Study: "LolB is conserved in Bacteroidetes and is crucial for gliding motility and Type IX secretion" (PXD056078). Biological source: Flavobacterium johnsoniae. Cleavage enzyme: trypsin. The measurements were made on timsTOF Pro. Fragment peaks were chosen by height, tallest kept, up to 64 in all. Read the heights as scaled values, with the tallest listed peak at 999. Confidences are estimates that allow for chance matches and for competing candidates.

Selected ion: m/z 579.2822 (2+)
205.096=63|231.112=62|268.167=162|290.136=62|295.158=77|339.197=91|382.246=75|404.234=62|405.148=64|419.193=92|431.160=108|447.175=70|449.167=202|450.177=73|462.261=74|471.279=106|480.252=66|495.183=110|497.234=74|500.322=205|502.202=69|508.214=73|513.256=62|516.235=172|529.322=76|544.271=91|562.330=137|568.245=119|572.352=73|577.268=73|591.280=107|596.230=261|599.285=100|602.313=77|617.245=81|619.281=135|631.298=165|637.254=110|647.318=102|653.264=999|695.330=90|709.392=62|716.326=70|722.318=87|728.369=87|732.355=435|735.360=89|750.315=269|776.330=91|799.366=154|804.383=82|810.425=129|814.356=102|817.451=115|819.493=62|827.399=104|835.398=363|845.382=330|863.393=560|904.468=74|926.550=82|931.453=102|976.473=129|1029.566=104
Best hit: MTDTFGPIIY
P(correct): 0.99
Not ruled out: n/a
PTMs: none
Mass error: +2.1 ppm
Bond coverage: 7 of 9
Protein match: Susd and RagB outer membrane lipoprotein (SAMN05444388_10227, A0A1M5IBB6)
Position in protein: 148-157
Residues the ladder does not order: M1-D3
Fragment matches: {"internal GPI": 268.167, "b4-H2O": 431.160, "b4": 449.167, "y5": 562.330, "a5": 568.245, "b5": 596.230, "b6": 653.264, "y6": 709.392, "a7": 722.318, "b7": 750.315, "y7": 810.425, "a8": 835.398, "b8-H2O": 845.382, "b8": 863.393, "b9": 976.473}